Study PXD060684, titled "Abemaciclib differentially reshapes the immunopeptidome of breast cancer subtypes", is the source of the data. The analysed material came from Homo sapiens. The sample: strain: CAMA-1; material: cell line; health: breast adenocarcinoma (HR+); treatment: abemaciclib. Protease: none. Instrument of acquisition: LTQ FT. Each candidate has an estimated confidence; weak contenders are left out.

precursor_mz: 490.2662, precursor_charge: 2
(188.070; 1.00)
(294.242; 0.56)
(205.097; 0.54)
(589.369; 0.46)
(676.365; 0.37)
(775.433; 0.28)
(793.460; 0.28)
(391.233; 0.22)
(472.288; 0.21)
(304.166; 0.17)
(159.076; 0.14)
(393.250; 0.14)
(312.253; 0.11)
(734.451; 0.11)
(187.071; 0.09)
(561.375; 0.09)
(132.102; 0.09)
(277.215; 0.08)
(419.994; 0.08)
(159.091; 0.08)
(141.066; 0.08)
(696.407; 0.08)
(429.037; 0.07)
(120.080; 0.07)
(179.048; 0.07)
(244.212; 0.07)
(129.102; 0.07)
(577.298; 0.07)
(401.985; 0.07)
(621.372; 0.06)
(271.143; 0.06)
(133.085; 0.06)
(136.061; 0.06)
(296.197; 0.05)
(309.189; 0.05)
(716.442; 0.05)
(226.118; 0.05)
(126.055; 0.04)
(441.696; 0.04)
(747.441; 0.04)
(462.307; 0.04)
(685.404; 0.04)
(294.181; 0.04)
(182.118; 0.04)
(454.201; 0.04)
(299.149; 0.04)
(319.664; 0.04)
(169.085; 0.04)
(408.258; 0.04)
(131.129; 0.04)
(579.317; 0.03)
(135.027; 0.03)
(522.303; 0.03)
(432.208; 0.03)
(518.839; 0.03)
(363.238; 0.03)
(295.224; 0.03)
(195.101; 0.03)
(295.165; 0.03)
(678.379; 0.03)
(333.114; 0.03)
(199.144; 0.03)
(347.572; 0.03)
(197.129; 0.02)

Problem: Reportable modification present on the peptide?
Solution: No, there is none to report.

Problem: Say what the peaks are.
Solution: 159.076: a2, 159.091: W immonium, 187.071: b2, 205.097: y1, 294.181: int. PPV, 296.197: int. PVV, 304.166: y2, 391.233: int. PPPV, 393.250: int. PPVV, 577.298: b6, 589.369: int. PPPVVV, 676.365: b7, 696.407: y6, 747.441: a8, 775.433: b8, 793.460: y7

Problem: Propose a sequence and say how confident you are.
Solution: GEPPPVVVW
Confidence in the match: 99%

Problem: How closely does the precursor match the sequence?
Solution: Referenced to the computed m/z of 490.2660, the error is +0.4 ppm.